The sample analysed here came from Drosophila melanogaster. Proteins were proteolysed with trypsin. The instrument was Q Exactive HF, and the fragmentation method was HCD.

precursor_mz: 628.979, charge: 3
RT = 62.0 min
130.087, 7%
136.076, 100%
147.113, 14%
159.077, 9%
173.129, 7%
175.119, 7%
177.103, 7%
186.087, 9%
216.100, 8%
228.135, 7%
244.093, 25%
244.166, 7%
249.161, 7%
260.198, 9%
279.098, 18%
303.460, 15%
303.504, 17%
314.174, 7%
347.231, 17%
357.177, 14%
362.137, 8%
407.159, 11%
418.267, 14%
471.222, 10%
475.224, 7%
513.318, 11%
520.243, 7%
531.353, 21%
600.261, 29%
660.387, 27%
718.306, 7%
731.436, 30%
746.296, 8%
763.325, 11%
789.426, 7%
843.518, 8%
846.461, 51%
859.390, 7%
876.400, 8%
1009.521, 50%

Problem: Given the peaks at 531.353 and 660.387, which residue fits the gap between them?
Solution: The gap is 129.034, which matches glutamate (E), residue mass 129.043.

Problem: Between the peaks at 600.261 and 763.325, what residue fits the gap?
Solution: The two peaks differ by 163.064; this matches tyrosine (Y), residue mass 163.063.

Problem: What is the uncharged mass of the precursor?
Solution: Neutral mass: 1883.915 Da; formula: (m/z − 1.00728) × 3.

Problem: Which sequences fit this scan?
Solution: DQLNEYLYDAELASLK, probability 0.99

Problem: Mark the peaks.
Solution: 136.076 = imm(Y) | 846.461 = y8 | 1009.521 = y9 | 731.436 = y7 | 600.261 = b5 | 660.387 = y6 | 244.093 = b2 | 531.353 = y5 | 279.098 = int. YD | 347.231 = y3 | 418.267 = y4 | 357.177 = b3 | 147.113 = y1 | 763.325 = b6 | 407.159 = int. NEY | 471.222 = b4 | 159.077 = int. AS | 260.198 = y2 | 876.400 = b7 | 746.296 = b6-NH3 | 216.100 = a2 | 859.390 = b7-NH3 | 314.174 = int. AEL | 520.243 = int. LNEY | 130.087 = y1-NH3 | 228.135 = int. LN

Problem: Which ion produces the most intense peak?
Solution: mz=136.076; ion=imm(Y); description=the immonium ion of tyrosine

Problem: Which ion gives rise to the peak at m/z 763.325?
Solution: The ion b6 accounts for m/z 763.325: the first 6 residues (DQLNEY), charge 1+.

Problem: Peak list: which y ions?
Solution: y1, y2, y3, y4, y5, y6, y7, y8 and y9.

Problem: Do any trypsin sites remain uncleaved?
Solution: No missed sites.